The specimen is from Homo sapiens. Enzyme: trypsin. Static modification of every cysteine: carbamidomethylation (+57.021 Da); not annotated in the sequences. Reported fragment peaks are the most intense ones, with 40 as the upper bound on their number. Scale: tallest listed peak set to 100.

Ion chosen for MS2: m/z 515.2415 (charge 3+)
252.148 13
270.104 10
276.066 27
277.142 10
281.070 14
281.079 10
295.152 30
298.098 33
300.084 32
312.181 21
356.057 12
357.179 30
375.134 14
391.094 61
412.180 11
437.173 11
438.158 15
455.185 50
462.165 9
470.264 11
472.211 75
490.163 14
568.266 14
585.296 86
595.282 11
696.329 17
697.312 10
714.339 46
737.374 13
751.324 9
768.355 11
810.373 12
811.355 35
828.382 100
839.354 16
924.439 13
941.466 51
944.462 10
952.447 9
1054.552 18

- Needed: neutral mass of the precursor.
  1542.703 Da, obtained as 3 × (m/z − 1.00728).

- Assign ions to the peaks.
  {"y2": 312.181, "y3": 472.211, "y4": 585.296, "y5": 714.339, "y6": 828.382, "y7": 941.466, "y8": 1054.552, "b2": 276.066, "b3": 391.094, "b4": 490.163, "y2-NH3": 295.152, "y3-NH3": 455.185, "y4-NH3": 568.266, "y5-H2O": 696.329, "y5-NH3": 697.312, "y6-H2O": 810.373, "y6-NH3": 811.355, "y7-NH3": 924.439, "a4": 462.165, "int CH-CO": 270.104, "int CH": 298.098, "int INE": 357.179, "int CDV": 375.134, "int IINE": 470.264}

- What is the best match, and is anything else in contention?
  1. DCDVIINELCHR, 99%